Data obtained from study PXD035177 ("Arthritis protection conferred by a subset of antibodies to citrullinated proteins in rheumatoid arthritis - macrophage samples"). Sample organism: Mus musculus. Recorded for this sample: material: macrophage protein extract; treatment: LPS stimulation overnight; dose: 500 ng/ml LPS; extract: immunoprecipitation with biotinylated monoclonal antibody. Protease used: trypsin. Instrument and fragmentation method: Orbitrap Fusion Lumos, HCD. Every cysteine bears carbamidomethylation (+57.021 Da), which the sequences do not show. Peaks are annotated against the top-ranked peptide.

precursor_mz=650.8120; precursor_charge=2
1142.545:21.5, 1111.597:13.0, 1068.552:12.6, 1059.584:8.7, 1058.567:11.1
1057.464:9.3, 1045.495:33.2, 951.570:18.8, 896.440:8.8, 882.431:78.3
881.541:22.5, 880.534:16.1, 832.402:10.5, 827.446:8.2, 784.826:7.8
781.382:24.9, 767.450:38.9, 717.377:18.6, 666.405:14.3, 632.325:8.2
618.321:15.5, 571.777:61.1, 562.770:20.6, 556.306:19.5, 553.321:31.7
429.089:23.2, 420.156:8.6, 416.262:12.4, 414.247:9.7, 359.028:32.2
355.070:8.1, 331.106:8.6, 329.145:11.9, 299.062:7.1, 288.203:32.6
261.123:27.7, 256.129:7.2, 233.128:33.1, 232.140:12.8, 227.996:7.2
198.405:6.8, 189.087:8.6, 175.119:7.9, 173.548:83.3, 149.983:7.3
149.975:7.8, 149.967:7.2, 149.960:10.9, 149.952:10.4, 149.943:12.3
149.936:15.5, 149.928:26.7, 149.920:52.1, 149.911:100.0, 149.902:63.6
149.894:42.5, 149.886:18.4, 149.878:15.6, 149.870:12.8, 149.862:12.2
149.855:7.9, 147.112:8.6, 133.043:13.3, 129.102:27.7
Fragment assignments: [(175.119, "y(1) +R"), (288.203, "y(2) +L"), (618.321, "y(5) +QSD"), (781.382, "y(6) +Y"), (882.431, "y(7) +T"), (1045.495, "y(8) +Y"), (1142.545, "y(9) +P"), (571.777, "y(9)++"), (256.129, "b(3) +SAP"), (562.770, "y(9)-H2O++")]
Best match: SAPYTYQSDLR
Match confidence: high, 99%
Next best: none found
Modifications: none
Chemical formula: C57H85N15O20
Calculated mass: 1299.6095 Da
Precursor mass error: -0.1 ppm
Share of listed intensity explained: 22%
Protein match: Interleukin-1 alpha (Il1a, P01582)
Species: Mus musculus
Precursor neutral mass: 1299.609 Da
Order taken from the database: S1-A2, Q7-D9